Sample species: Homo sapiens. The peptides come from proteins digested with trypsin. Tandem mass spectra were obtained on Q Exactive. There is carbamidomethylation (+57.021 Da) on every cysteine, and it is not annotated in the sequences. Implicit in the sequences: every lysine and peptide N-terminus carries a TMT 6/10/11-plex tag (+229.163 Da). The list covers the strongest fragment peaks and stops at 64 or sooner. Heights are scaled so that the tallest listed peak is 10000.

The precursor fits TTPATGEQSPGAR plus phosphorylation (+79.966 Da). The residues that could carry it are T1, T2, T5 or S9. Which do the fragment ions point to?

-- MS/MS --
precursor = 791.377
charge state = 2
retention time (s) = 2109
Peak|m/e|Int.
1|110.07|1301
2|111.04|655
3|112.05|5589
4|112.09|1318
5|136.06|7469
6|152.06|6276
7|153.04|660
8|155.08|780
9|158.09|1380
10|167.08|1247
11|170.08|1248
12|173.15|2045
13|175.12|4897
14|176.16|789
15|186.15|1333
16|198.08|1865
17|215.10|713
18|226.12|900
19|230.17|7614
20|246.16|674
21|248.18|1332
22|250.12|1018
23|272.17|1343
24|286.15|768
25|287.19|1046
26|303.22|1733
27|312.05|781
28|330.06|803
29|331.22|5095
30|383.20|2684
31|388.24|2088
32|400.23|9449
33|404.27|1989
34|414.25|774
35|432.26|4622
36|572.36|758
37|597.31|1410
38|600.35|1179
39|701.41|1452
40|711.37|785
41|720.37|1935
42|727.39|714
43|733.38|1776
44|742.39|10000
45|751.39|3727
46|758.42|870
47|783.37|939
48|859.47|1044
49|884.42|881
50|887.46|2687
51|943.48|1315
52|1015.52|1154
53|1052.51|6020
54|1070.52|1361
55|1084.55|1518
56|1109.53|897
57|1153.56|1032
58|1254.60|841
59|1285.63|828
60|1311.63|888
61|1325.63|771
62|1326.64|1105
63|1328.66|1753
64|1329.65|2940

Position of the modification: S9. Written out: TTPATGEQS(+79.97)PGAR. The signal assigned to b5 at 701.41, b7 at 887.46 and b8 at 1015.52 is compatible with S9 and not with T5. What is seen for b2 at 432.26, b5 at 701.41 and b7 at 887.46 fits S9 and does not fit T2. Judged by b1 at 331.22, b2 at 432.26 and b7 at 887.46, the fit is to S9 and not to T1.

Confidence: almost certain
Identified fragments: 112.09 is Imm-R-NH3, 155.08 is internal PG, 158.09 is y1-NH3, 175.12 is y1, 226.12 is internal PGA, 230.17 is tag ion, 246.16 is y2, 286.15 is y3-NH3, 303.22 is a1, 331.22 is b1, 383.20 is y4-NH3, 400.23 is y4, 404.27 is a2, 414.25 is b2-H2O, 432.26 is b2, 572.36 is a4, 597.31 is y6-H3PO4, 600.35 is b4, 701.41 is b5, 742.39 is precursor-H3PO4^2+, 758.42 is b6, 783.37 is y8-H3PO4, 859.47 is a7, 884.42 is y9-H3PO4, 887.46 is b7, 1015.52 is b8, 1052.51 is y11-H3PO4, 1084.55 is b9-H3PO4, 1153.56 is y12-H3PO4